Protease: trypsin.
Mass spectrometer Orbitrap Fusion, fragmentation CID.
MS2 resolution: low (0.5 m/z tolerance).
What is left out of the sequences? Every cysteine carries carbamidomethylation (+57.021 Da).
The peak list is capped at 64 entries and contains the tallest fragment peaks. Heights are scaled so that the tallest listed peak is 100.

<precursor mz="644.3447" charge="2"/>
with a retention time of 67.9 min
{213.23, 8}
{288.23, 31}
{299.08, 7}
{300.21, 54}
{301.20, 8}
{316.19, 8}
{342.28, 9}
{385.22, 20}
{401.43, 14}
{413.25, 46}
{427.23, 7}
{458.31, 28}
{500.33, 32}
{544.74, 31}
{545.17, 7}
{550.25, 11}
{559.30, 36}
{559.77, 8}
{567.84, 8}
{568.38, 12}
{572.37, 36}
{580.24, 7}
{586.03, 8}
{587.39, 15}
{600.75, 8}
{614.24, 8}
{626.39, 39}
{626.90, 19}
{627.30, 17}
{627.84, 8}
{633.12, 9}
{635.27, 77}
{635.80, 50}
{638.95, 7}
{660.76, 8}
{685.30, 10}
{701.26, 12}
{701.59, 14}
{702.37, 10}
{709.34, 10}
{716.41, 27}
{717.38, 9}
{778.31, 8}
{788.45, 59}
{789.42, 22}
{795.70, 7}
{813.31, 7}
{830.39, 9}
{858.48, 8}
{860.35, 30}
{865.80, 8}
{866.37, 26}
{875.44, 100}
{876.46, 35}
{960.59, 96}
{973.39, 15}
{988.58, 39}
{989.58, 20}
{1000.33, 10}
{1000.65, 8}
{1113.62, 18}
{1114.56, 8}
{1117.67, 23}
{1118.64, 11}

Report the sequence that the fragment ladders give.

The uncharged mass of the precursor at m/z 644.3447 (2+) is 1286.675 Da.

y ladder, read from the C-terminal end, beginning with water plus a proton (19.018):
y2 288.23: +269.21 = a mass that would fit L/I + R
y3 401.43: +113.20 = L/I
y4 458.31: +56.88 = G
y5 572.37: +114.06 = N
y7 788.45: +216.08 = a mass that would fit D + T, or E + S
y8 875.44: +86.99 = S
y9 988.58: +113.14 = L/I
y10 1117.67: +129.09 = E
MH+ minus the last y ion: 170.01 = a mass that would fit A + V, or G + L/I

Here is the b series, read from the N-terminus and starting from a proton (1.007):
b? 300.21: +299.20 = a mass that would fit L/I + W
b? 413.25: +113.04 = L/I
b? 500.33: +87.08 = S
b? 587.39: +87.06 = S
b? 716.41: +129.02 = E
b? 830.39: +113.98 = N
b? 1000.65: +170.26 = a mass that would fit A + V, or G + L/I
b? 1113.62: +112.97 = L/I
Gap between the last b ion and the whole peptide (MH+, less water): 156.05 = R

Result: <170.01>ELSSENGLLR, incomplete where a mass is shown. Each L may be isoleucine.

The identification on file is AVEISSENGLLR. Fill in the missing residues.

AV weighs 170.106, for the gap of 170.01.
Total: 1286.683 Da calculated, 1286.675 Da from the precursor.

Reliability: firm, 99%
Fragment matches:
m/z 288.23: y2
m/z 300.21: b3
m/z 385.22: a4
m/z 401.43: y3
m/z 413.25: b4
m/z 458.31: y4
m/z 500.33: b5
m/z 559.30: y10²⁺
m/z 572.37: y5
m/z 587.39: b6
m/z 635.27: parent-H2O²⁺
m/z 716.41: b7
m/z 717.38: b7+i
m/z 788.45: y7
m/z 789.42: y7+i
m/z 813.31: b8-NH3
m/z 830.39: b8
m/z 858.48: y8-NH3
m/z 875.44: y8
m/z 876.46: y8+i
m/z 988.58: y9
m/z 989.58: y9+i
m/z 1000.65: b10
m/z 1113.62: b11
m/z 1114.56: b11+i
m/z 1117.67: y10
m/z 1118.64: y10+i